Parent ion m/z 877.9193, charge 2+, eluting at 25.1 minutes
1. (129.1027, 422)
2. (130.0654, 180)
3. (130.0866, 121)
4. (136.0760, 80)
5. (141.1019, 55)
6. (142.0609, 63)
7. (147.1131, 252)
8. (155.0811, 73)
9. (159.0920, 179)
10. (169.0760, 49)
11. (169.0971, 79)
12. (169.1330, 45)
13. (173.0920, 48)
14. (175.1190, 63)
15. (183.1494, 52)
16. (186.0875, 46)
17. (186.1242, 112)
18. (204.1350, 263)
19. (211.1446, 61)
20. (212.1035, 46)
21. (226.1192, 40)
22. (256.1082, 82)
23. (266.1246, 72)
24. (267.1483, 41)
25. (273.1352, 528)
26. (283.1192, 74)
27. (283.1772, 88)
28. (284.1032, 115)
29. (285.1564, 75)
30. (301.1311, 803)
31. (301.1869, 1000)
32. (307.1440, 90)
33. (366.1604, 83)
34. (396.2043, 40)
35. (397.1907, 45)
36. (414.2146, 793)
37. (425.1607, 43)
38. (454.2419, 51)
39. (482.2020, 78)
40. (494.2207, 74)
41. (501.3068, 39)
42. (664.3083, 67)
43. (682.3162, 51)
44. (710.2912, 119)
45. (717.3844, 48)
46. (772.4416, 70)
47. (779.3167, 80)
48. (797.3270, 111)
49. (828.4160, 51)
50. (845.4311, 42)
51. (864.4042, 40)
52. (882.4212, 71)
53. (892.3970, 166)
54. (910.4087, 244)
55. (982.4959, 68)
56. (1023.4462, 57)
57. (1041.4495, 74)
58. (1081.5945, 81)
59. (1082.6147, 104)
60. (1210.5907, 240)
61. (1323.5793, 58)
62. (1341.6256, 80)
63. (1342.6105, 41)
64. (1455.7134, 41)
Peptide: NWLMPMHQTDSLPGK [very likely]
Modified residues: none; Molecular formula: C77H119N21O22S2; Calculated monoisotopic mass: 1753.8280 Da; Share of listed intensity explained: 76%; Backbone bonds with an ion: 10 of 14; Residues the ladder does not order: N1-W2, P5-M6, T9-D10, S11-L12
Assigned peaks: y3 (301.1869), b2 (301.1311), b3 (414.2146), a2 (273.1352), y1-18 (129.1027), y2 (204.1350), y1 (147.1131), b7 (910.4087), y11 (1210.5907), imm W (159.0920), b7-18 (892.3970), y1-17 (130.0866), int(PMHQTD) (710.2912), b2-17 (284.1032), y2-18 (186.1242), y3-18 (283.1772), int(PMH) (366.1604), y12 (1341.6256), int(HQTD) (482.2020), b2-18 (283.1192), int(PMHQ) (494.2207), int(PG) (155.0811), int(HQ) (266.1246), y9 (982.4959), int(LP) (211.1446), b11-18 (1323.5793), int(LP-28) (183.1494), y8-17 (828.4160), y7 (717.3844), b3-17 (397.1907), y8 (845.4311), b3-18 (396.2043), y5 (501.3068)

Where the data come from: Sample from Nitrospira moscoviensis. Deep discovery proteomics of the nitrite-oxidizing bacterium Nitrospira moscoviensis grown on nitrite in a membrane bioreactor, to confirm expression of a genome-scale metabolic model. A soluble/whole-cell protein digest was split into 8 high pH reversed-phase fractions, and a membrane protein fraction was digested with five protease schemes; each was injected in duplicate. Soluble proteins: bead/sonication lysis, TCA precipitation, urea, DTT/IAM, trypsin, high pH RP fractionation (8 fractions). Membranes: French press, ultracentrifugation, DDM solubilisation, LysC/trypsin/chymotrypsin digests, Oasis HLB. Nano-LC DDA on Q Exactive Plus, duplicate injections. The sample: strain: M-1; genome: NZ_CP011801.1; material: cells; medium: NOB mineral salts medium with nitrite; setting: membrane bioreactor, steady state; extract: membrane protein fraction (DDM solubilised). Proteolysis: trypsin.